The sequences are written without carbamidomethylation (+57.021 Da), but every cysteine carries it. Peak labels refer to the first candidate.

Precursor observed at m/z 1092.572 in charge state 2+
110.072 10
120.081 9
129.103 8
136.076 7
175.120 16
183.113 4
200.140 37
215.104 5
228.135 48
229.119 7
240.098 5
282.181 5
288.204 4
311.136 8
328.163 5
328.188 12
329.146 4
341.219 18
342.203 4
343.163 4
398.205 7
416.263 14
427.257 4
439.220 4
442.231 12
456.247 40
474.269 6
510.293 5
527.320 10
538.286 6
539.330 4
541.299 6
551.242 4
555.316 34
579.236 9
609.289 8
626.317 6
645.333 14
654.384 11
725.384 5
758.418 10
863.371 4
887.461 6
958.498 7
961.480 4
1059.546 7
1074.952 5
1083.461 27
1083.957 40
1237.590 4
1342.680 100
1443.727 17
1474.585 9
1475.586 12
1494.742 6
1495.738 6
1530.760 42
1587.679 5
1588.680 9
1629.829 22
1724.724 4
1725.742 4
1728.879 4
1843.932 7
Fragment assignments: 175.12 (y1), 200.14 (a2), 215.10 (internal DV), 228.14 (b2), 229.12 (internal ID), 288.20 (y2), 328.19 (internal IDV), 341.22 (b3), 342.20 (internal IID), 343.16 (internal LGGD), 416.26 (y3), 427.26 (internal IDVV), 439.22 (b4-NH3), 456.25 (b4), 527.32 (a5), 538.29 (b5-NH3), 555.32 (b5), 645.33 (y6), 654.38 (b6), 758.42 (y7), 887.46 (y8), 958.50 (y9), 1059.55 (y10), 1342.68 (y12), 1443.73 (y13), 1530.76 (y14), 1629.83 (y15), 1843.93 (y17)
Interpretation: NIIDVVSTPWTAELGGDQLR - confident
Intensity explained: 65%

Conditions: Sample species: Homo sapiens. Recorded for this sample: material: bladder tissue; method: LC-MS/MS, Q Exactive HF. Peptides were produced with trypsin as the protease. The fragmentation method was HCD.